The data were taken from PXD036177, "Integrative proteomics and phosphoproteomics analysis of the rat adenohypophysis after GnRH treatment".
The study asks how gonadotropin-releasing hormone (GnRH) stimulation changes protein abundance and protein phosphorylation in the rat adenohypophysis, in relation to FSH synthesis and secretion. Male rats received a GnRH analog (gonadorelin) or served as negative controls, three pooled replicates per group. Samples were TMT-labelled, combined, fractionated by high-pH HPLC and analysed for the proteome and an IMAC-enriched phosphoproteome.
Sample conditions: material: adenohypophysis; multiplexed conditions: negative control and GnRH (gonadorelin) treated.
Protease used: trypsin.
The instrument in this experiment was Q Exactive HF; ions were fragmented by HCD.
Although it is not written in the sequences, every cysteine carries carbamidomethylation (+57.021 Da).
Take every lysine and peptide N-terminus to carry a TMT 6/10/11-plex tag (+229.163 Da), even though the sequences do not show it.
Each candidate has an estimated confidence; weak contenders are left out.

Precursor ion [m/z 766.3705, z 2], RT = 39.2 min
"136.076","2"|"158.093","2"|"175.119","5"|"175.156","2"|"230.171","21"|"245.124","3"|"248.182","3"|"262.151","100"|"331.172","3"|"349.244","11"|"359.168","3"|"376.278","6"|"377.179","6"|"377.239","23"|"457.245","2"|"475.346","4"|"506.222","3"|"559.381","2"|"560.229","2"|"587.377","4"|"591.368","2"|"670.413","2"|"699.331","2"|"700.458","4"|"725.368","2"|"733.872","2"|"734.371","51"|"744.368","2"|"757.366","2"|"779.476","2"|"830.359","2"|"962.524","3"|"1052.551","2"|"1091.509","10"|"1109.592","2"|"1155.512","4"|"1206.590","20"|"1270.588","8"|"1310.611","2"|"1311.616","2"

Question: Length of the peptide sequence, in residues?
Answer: 10 residues in total.

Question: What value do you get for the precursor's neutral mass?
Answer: 1530.726 Da, obtained as 2 × (m/z − 1.00728).

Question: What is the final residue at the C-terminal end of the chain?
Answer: The residue is arginine (R).

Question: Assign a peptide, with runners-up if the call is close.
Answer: FPLM(ox)YEEN(deam)SR
Estimated confidence: very high
Runners-up: none found

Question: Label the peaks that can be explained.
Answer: 262.151 -> y2, 734.371 -> prec-CH4SO^2, 377.239 -> b1, 230.171 -> tag ion, 1206.590 -> b8-CH4SO, 349.244 -> a1, 1091.509 -> y9-CH4SO, 1270.588 -> b8, 377.179 -> y3, 175.119 -> y1, 1155.512 -> y9, 587.377 -> b3, 506.222 -> y4, 245.124 -> y2-NH3, 962.524 -> b6-CH4SO, 359.168 -> y3-H2O, 670.413 -> b4-CH4SO, 158.093 -> y1-NH3, 559.381 -> a3, 136.076 -> imm. Y, 757.366 -> prec-H2O^2